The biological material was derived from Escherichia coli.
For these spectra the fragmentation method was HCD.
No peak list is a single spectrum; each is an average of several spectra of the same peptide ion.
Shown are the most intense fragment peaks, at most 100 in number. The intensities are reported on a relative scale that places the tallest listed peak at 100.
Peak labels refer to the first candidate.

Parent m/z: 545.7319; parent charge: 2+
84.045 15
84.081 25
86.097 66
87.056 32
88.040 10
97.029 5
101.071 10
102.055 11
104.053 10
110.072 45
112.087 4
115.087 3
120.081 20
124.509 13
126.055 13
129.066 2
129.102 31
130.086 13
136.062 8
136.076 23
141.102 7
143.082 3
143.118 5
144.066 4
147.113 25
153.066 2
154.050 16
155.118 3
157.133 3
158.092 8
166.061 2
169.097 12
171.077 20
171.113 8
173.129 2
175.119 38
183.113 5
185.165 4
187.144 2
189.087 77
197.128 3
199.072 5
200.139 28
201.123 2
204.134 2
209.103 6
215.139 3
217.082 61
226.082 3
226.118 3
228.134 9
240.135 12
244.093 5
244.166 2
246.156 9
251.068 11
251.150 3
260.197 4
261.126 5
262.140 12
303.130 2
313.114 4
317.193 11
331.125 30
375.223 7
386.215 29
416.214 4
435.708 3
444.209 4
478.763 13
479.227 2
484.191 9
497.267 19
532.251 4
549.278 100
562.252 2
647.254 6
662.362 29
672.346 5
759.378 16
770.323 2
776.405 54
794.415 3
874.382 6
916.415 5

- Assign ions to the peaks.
  175.119 y(1) | 246.156 y(2) | 317.193 y(3) | 484.191 y(4) | 647.254 y(5) | 874.382 y(7) | 217.082 b(2) | 331.125 b(3) | 444.209 b(4) | 158.092 y(1)-NH3 | 386.215 y(4)-H3PO4 | 549.278 y(5)-H3PO4 | 662.362 y(6)-H3PO4 | 776.405 y(7)-H3PO4 | 199.072 b(2)-H2O | 313.114 b(3)-H2O | 189.087 a(2) | 303.130 a(3) | 416.214 a(4) | 115.087 internal-AA-CO | 143.082 internal-AA | 200.139 internal-NL-CO | 226.082 internal-EN-H2O | 228.134 internal-NL | 244.093 internal-EN | 84.045 E-H2O immonium | 86.097 L/I immonium | 87.056 N immonium | 102.055 E immonium | 112.087 R-NH3 immonium | 136.076 Y immonium

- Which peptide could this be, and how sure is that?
  #1 SENLYS(ph)AAR (very strong, 99%)

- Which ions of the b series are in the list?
  b2, b3 and b4.

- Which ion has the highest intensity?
  m/z 549.278 is identified as y(5)-H3PO4, representing the last 5 residues (YSAAR), charge 1+ after loss of phosphoric acid.